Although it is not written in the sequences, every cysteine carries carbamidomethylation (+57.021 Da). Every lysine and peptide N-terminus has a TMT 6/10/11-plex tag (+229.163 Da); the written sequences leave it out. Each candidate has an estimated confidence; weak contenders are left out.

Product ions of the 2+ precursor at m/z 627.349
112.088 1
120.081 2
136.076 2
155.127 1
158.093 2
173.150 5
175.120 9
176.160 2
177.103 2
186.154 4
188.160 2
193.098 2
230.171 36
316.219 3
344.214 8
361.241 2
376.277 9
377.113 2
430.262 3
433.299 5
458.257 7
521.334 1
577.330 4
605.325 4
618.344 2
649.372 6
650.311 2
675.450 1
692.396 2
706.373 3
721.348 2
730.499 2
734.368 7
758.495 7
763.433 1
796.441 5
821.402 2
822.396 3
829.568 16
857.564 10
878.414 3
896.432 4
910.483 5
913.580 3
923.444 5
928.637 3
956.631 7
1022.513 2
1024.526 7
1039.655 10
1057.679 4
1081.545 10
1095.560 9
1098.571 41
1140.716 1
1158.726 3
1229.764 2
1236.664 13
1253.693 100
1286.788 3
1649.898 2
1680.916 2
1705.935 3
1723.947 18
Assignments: y1+ +K = 376.277 | y2+ +G = 433.299 | y4+ +ES = 649.372 | y5+ +F = 796.441 | y6+ +N = 910.483 | b1+ +N = 344.214 | b2+ +N = 458.257 | b3+ +F = 605.325 | b4+ +E = 734.368 | b5+ +S = 821.402 | b6+ +G = 878.414 | a1+ = 316.219 | a2+ = 430.262 | a3+ = 577.330 | a4+ = 706.373 | parent-H2O++ = 618.344 | parent+ = 1253.693 | immonium F = 120.081 | whole tag = 230.171
Putative IDs:
#1 NNFESGK, probability 0.99
Mods: only the fixed ones
Elemental formula: C49[13C]8H90N12[15N]2O17
Calculated mass: 1252.6817 Da
Intensity explained: 47%
Bond coverage: 6 of 6
Protein: Ferric uptake regulation protein (fur, Q0K703)
Precursor neutral mass: 1252.683 Da

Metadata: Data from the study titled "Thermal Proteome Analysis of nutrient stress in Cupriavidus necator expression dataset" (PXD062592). Source organism: Cupriavidus necator H16. Sample conditions: strain: H16; material: cells. Enzyme: trypsin. The mass spectrometer was Q Exactive. The peak lists were processed by MaxQuant, which moves fragments of known charge to their 1+ m/z.